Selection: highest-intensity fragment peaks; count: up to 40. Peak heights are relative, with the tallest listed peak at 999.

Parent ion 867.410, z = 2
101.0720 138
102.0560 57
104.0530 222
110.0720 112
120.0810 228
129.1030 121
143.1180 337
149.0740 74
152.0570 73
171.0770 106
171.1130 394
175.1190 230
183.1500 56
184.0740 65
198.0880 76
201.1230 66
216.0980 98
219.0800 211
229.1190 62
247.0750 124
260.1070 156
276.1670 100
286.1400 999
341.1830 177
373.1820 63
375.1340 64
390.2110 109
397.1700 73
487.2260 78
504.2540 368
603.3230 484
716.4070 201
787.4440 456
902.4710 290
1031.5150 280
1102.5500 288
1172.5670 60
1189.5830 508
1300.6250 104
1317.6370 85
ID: GLDMQSAEDAIVNNTR [near certain, 99%]
Theoretical neutral mass: 1732.8050 Da
Matched intensity: 86%
Bond coverage: 14 of 15
Source protein: Thiamine thiazole synthase (NCU06110, Q1K6I4)
Residues: 275-290
Species: Neurospora crassa
Order not fixed by the main ion series: G1-L2
Peak labels: y1 at 175.1190 | y2 at 276.1670 | y3 at 390.2110 | y4 at 504.2540 | y5 at 603.3230 | y6 at 716.4070 | y7 at 787.4440 | y8 at 902.4710 | y9 at 1031.5150 | y10 at 1102.5500 | y11 at 1189.5830 | y12 at 1317.6370 | b2 at 171.1130 | b3 at 286.1400 | y3-NH3 at 373.1820 | y4-NH3 at 487.2260 | y11-NH3 at 1172.5670 | y12-NH3 at 1300.6250 | a2 at 143.1180 | int. QS-H2O at 198.0880 | int. LD-CO at 201.1230 | int. QS at 216.0980 | int. DM-CO at 219.0800 | int. LD at 229.1190 | int. DM at 247.0750 | int. MQ at 260.1070 | int. DMQ at 375.1340 | imm(Q) at 101.0720 | imm(E) at 102.0560 | imm(M) at 104.0530

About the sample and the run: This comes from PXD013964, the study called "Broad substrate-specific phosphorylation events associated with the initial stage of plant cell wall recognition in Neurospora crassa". Species: Neurospora crassa. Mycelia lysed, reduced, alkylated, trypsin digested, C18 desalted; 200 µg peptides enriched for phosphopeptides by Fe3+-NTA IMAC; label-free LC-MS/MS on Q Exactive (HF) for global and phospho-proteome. Sample details: strain: FGSC 2489; genotype: wild type; medium: Vogel's salts, pre-grown on 2% sucrose; treatment: cellobiose; dose: 0.5%; time: 2 minute; extract: IMAC phosphopeptide enrichment. Protein digestion was performed with trypsin.